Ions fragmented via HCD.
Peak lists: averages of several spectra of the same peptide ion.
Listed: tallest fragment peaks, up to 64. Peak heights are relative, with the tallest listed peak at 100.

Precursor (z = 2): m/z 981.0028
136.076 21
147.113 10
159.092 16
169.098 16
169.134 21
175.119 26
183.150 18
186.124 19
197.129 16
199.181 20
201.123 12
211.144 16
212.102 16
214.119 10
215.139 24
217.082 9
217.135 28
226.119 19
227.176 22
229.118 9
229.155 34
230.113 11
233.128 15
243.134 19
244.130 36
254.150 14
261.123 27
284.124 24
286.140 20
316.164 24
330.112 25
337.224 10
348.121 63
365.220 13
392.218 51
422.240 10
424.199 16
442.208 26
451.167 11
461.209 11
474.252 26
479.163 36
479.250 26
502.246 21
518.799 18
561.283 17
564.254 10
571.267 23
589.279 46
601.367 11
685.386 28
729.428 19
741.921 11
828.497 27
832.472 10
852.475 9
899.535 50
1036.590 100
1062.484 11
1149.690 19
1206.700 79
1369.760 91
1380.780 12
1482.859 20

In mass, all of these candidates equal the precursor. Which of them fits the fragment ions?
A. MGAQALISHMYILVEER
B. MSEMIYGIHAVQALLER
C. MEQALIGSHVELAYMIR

MSEMIYGIHAVQALLER, candidate B.

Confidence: near certain
Peak assignments: 1036.59 -> y9; 1369.76 -> y12; 1206.70 -> y11; 348.12 -> b3; 899.54 -> y8; 479.16 -> b4; 685.39 -> y12²⁺; 828.50 -> y7; 175.12 -> y1; 330.11 -> b3-H2O; 215.14 -> LE-CO internal; 227.18 -> LL internal; 136.08 -> imm Y; 199.18 -> LL-CO internal; 1482.86 -> y13; 1149.69 -> y10; 243.13 -> LE internal; 729.43 -> y6; 518.80 -> y9²⁺; 741.92 -> y13²⁺; 1062.48 -> b9; 461.21 -> SEMI internal; 601.37 -> y5; 451.17 -> a4; 217.08 -> SE internal